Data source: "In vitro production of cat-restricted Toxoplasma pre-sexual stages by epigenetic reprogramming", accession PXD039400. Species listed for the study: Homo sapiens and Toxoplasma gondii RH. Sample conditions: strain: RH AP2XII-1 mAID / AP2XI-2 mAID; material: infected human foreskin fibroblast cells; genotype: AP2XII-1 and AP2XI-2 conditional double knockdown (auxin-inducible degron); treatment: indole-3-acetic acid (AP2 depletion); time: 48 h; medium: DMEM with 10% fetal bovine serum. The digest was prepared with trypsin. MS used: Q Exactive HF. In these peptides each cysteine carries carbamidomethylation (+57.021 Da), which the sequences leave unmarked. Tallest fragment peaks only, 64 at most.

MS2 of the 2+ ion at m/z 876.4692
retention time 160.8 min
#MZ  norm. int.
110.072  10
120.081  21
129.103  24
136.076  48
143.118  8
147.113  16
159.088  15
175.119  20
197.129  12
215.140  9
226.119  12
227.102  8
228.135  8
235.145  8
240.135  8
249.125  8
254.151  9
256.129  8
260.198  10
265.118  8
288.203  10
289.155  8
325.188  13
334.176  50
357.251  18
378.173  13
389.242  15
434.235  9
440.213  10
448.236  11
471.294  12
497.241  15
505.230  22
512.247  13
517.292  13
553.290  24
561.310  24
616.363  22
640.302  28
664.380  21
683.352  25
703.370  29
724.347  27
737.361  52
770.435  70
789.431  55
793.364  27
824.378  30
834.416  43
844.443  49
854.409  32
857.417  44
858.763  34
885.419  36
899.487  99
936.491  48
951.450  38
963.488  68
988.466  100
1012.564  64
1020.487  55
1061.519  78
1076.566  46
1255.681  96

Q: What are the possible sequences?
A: GIYVDKLEAM(ox)VQELK
Certainty: secure
Next best: none found

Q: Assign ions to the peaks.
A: {"y1-H2O": 129.103, "Imm-Y": 136.076, "a2": 143.118, "y1": 147.113, "y2": 260.198, "b3": 334.176, "y3": 389.242, "y4": 517.292, "y5": 616.363, "y8-CH4SO": 899.487, "y8": 963.488, "y9-CH4SO": 1012.564, "y9": 1076.566}

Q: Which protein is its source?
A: Dihydrolipoamide acetyltransferase component of pyruvate dehydrogenase complex (BN1205_000210, V4ZM53, Toxoplasma gondii), residues 708 to 722.